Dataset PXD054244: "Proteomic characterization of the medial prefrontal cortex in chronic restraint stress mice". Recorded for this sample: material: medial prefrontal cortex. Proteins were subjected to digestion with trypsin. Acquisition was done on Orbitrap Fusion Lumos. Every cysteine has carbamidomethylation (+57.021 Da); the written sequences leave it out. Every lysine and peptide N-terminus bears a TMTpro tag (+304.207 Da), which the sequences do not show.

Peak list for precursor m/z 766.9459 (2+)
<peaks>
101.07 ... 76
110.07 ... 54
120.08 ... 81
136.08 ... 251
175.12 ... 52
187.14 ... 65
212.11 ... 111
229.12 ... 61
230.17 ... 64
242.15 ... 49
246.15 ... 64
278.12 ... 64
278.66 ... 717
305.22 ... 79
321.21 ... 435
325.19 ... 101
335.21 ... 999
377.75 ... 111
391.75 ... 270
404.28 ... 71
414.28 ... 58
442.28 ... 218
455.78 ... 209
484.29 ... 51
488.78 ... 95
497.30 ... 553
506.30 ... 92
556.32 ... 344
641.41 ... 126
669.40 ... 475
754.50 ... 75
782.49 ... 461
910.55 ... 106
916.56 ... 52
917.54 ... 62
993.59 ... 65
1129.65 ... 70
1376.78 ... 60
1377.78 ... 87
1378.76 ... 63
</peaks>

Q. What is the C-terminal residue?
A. Leucine or isoleucine, symbol L/I.

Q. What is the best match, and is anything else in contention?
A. HNLLQTLYNI (99%)

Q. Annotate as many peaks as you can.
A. immonium Q 101.07 | immonium H 110.07 | immonium Y 136.08 | y2-NH3 229.12 | internal LQ 242.15 | y2 246.15 | internal YN 278.12 | whole tag 305.22 | a1 414.28 | b1 442.28 | b5²⁺ 455.78 | b6-H2O²⁺ 497.30 | b6²⁺ 506.30 | b2 556.32 | a3 641.41 | b3 669.40 | b4 782.49 | b5 910.55 | b6-H2O 993.59

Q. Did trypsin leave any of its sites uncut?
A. None present.

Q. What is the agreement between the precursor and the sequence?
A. Error +5.8 ppm vs. calculated m/z 766.9414.

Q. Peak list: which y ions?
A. y2.

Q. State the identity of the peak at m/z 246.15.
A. The ion y2 gives the peak at m/z 246.15; it corresponds to the last 2 residues (NI), charge 1+.